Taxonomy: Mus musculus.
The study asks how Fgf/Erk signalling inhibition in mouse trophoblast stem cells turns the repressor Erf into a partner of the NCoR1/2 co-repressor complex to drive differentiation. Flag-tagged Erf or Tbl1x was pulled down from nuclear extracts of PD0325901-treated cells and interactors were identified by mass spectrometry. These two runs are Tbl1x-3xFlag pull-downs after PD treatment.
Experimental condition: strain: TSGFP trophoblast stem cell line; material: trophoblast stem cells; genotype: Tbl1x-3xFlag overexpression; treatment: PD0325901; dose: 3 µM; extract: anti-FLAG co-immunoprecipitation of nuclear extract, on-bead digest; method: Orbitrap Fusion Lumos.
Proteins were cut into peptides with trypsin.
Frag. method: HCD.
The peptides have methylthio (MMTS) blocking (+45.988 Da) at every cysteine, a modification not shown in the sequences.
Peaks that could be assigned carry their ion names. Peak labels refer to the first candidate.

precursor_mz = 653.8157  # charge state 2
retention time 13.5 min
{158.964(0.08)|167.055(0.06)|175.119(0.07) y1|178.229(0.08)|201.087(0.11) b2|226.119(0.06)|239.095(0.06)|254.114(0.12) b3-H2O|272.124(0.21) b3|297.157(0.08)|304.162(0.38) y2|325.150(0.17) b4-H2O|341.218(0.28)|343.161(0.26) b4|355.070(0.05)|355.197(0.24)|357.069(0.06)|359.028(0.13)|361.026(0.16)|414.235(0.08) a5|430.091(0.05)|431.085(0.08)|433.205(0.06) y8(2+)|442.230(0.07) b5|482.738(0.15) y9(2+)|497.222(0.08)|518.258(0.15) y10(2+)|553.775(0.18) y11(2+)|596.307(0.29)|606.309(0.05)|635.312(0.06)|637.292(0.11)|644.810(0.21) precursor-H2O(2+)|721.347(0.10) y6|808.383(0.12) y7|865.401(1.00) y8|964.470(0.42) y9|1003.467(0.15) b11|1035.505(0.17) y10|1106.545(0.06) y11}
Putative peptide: EAAAVGSSSKDER
Confidence in the match: 0.99
Competing matches: none close
Modified residues: none; Theoretical neutral mass: 1305.6161 Da; Intensity explained: 67%; Bond coverage: 8 of 12; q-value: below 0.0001; Organism: Mus musculus; Precursor neutral mass: 1305.617 Da